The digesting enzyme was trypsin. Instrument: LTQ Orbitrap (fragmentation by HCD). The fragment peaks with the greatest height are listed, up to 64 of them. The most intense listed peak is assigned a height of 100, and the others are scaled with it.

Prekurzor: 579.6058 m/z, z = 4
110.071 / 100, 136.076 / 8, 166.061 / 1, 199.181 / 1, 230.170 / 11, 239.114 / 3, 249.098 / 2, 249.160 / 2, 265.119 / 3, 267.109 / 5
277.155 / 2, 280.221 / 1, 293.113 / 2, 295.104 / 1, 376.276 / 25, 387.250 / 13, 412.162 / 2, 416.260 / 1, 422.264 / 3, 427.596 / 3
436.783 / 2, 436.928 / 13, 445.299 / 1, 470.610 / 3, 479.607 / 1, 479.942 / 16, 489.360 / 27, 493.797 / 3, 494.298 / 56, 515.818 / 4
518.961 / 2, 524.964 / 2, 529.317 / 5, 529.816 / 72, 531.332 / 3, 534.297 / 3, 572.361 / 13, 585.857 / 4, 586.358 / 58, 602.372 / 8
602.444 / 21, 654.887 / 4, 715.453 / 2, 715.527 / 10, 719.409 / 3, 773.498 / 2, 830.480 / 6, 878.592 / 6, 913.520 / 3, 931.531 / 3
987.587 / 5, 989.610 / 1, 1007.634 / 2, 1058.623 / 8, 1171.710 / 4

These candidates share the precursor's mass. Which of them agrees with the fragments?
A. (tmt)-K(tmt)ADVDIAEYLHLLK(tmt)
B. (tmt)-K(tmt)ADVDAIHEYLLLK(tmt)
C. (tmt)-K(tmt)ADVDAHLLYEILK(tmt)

B

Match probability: 99%
Fragment ions: 110.071 [immonium H], 136.076 [immonium Y], 230.170 [tag ion], 239.114 [internal HE-CO], 249.098 [internal HE-H2O], 249.160 [internal YL-CO], 265.119 [internal EY-CO], 267.109 [internal HE], 277.155 [internal YL], 293.113 [internal EY], 376.276 [y(1)], 387.250 [b(3)++], 436.783 [b(4)++], 436.928 [b(8)+++], 479.942 [b(9)+++], 489.360 [y(2)], 494.298 [b(5)++], 529.816 [b(6)++], 534.297 [b(10)+++], 586.358 [b(7)++], 602.444 [y(3)], 654.887 [b(8)++], 715.527 [y(4)], 719.409 [b(9)++], 773.498 [b(3)], 878.592 [y(5)], 987.587 [b(5)], 1007.634 [y(6)], 1058.623 [b(6)], 1171.710 [b(7)]